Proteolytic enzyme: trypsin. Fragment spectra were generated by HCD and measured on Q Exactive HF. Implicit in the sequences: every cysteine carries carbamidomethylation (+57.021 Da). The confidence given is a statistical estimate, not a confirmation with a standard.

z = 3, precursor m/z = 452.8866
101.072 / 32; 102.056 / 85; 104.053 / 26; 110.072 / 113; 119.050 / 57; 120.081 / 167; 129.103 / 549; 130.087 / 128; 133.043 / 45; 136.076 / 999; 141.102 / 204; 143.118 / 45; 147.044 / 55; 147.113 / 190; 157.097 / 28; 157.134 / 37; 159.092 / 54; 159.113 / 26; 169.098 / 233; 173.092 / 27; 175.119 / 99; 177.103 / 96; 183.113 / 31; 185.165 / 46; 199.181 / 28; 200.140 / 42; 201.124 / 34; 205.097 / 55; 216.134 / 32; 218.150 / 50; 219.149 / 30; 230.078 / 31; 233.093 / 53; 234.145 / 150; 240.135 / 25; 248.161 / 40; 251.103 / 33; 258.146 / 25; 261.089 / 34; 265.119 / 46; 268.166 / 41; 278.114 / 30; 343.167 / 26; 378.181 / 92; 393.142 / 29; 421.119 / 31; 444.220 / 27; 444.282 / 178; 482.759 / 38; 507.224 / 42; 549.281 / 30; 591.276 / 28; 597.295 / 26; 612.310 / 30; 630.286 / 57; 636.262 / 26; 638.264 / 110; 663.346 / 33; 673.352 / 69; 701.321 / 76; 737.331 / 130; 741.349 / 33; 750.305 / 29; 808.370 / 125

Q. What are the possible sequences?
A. YNDYKNDPLSK
Assignment confidence: 99%

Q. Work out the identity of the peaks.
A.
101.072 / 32 [?]; 102.056 / 85 [?]; 104.053 / 26 [?]; 110.072 / 113 [?]; 119.050 / 57 [?]; 120.081 / 167 [?]; 129.103 / 549 [y1-H2O]; 130.087 / 128 [y1-NH3]; 133.043 / 45 [?]; 136.076 / 999 [imm. Y]; 141.102 / 204 [?]; 143.118 / 45 [?]; 147.044 / 55 [?]; 147.113 / 190 [y1]; 157.097 / 28 [?]; 157.134 / 37 [?]; 159.092 / 54 [?]; 159.113 / 26 [?]; 169.098 / 233 [?]; 173.092 / 27 [?]; 175.119 / 99 [?]; 177.103 / 96 [?]; 183.113 / 31 [?]; 185.165 / 46 [?]; 199.181 / 28 [?]; 200.140 / 42 [?]; 201.124 / 34 [?]; 205.097 / 55 [?]; 216.134 / 32 [y2-H2O]; 218.150 / 50 [?]; 219.149 / 30 [?]; 230.078 / 31 [?]; 233.093 / 53 [?]; 234.145 / 150 [y2]; 240.135 / 25 [?]; 248.161 / 40 [?]; 251.103 / 33 [?]; 258.146 / 25 [?]; 261.089 / 34 [b2-NH3]; 265.119 / 46 [?]; 268.166 / 41 [?]; 278.114 / 30 [b2]; 343.167 / 26 [?]; 378.181 / 92 [?]; 393.142 / 29 [b3]; 421.119 / 31 [?]; 444.220 / 27 [?]; 444.282 / 178 [y4]; 482.759 / 38 [y8++]; 507.224 / 42 [?]; 549.281 / 30 [?]; 591.276 / 28 [?]; 597.295 / 26 [y10++]; 612.310 / 30 [?]; 630.286 / 57 [?]; 636.262 / 26 [?]; 638.264 / 110 [?]; 663.346 / 33 [?]; 673.352 / 69 [y6]; 701.321 / 76 [?]; 737.331 / 130 [?]; 741.349 / 33 [?]; 750.305 / 29 [?]; 808.370 / 125 [?]

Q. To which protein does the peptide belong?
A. Nck-associated protein 1 homolog isoform X2 (LOC116294716, A0A6P8I037, Actinia tenebrosa), residues 1329 to 1339.